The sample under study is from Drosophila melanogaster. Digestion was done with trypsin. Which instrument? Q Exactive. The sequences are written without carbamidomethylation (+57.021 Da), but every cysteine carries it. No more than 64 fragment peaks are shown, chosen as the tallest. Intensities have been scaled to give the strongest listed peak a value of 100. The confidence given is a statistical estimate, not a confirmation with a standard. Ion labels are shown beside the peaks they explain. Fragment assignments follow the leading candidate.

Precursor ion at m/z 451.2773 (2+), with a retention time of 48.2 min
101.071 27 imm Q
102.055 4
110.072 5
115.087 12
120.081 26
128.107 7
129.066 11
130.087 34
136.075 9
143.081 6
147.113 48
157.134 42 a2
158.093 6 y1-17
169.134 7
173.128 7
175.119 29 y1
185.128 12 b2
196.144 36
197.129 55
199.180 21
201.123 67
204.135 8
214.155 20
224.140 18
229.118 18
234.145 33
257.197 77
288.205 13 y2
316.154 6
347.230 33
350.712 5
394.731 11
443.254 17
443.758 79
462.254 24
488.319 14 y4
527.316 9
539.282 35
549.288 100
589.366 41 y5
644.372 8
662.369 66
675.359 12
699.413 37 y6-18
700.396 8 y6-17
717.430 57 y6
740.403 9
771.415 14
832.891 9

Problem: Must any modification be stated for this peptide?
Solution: No, none.

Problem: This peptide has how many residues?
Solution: 8 residues long.

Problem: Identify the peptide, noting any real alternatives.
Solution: ALQTSILR
Chance of being right: 99%
Likely also present: QLISDLSK [z=2] - y1 147.113, y2 234.145, y3 347.230, y4 462.254, y5 549.288, y6 662.369